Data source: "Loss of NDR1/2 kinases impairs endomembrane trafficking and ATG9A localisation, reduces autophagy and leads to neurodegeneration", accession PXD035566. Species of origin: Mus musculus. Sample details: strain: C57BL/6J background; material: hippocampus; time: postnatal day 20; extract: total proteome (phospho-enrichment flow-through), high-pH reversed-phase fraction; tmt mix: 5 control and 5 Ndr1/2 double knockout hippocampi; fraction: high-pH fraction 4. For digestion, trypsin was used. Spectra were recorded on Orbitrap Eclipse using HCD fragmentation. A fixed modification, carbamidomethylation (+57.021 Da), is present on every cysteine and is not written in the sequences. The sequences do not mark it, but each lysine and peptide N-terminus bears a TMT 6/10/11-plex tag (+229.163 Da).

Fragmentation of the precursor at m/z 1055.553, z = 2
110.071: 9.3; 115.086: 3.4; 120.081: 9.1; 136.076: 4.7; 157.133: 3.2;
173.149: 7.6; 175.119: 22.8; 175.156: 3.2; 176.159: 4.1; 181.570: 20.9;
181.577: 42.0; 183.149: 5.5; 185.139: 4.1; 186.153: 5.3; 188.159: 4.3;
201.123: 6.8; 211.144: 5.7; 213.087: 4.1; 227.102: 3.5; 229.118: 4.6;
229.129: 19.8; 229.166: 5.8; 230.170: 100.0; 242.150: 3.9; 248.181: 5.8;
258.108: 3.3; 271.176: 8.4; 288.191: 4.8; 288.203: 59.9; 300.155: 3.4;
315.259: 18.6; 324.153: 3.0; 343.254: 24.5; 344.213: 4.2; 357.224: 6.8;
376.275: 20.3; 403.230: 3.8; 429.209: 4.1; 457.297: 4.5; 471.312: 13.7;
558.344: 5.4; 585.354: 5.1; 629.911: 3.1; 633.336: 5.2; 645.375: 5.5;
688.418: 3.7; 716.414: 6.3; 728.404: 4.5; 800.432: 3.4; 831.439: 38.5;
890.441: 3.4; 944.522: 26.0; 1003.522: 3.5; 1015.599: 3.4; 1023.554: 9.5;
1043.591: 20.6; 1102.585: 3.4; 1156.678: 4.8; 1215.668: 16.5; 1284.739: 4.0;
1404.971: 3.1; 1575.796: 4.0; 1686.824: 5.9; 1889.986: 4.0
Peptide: IQSSADLVIQEFM(+15.99)DLR (very strong, 99%)
Modified residues: oxidation on M13
Theoretical neutral mass: 2109.0979 Da
Intensity explained: 62%
Bonds covered: 13 of 15
From protein: Dystonin (Dst, Q91ZU6)
Taxon: Mus musculus
Measured neutral mass: 2109.091 Da
Peak assignments: 120.081 = immonium F | 175.119 = y1+ | 230.170 = cleaved tag | 271.176 = y2-NH3+ | 288.203 = y2+ | 300.155 = internal ADL | 315.259 = a1+ | 343.254 = b1+ | 403.230 = y3+ | 471.312 = b2+ | 558.344 = b3+ | 633.336 = y5-CH4SO+ | 645.375 = b4+ | 688.418 = a5+ | 716.414 = b5+ | 831.439 = b6+ | 890.441 = y7-CH4SO+ | 944.522 = b7+ | 1003.522 = y8-CH4SO+ | 1015.599 = a8+ | 1023.554 = precursor-CH4SO++ | 1043.591 = b8+ | 1102.585 = y9-CH4SO+ | 1156.678 = b9+ | 1215.668 = y10-CH4SO+ | 1284.739 = b10+ | 1575.796 = y14-CH4SO+